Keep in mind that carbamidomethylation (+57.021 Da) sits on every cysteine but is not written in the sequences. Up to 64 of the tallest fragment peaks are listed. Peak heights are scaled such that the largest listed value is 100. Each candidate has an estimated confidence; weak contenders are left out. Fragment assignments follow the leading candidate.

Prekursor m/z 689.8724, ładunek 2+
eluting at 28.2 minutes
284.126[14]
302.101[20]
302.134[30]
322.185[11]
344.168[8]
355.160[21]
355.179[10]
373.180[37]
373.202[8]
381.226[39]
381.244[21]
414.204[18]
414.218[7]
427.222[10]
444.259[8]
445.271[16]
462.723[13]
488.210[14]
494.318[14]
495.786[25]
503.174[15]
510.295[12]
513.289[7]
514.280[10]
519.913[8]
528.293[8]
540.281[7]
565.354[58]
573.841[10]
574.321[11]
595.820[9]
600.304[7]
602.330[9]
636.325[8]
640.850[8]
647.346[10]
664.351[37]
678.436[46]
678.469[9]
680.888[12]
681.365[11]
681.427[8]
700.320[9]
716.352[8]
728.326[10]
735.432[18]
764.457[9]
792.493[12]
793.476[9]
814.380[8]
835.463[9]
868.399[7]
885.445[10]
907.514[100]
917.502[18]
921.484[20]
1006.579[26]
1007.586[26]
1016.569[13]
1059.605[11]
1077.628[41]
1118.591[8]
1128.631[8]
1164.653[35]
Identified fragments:
381.23  y3
494.32  y4
565.35  y5
678.44  y6
792.49  y7
907.51  y8
1006.58  y9
1077.63  y10
1164.65  y11
302.13  b3
373.18  b4
885.45  b9
1059.61  y10-H2O
574.32  y11-NH3^2
284.13  b3-H2O
355.16  b4-H2O
868.40  b9-NH3
681.37  precursor-NH3^2
414.20  internal DNIA
1007.59  y9 M+1
Candidate: VDSAVDNIALHPK (prob. 98%)
PTMs: none | Molecular formula: C60H99N17O20 | Calculated monoisotopic mass: 1377.7252 Da | Backbone bonds with an ion: 9 of 12 | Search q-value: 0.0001

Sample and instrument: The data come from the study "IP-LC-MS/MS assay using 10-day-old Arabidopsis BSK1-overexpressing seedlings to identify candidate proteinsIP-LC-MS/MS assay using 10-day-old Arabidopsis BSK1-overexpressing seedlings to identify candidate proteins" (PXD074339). In terms of species, the sample is from Arabidopsis thaliana. Sample conditions: material: seedlings; time: 10 days; extract: anti-GFP immunoprecipitation. Proteins were digested with trypsin. The peptide ions were fragmented by CID; the mass spectrometer was timsTOF Pro.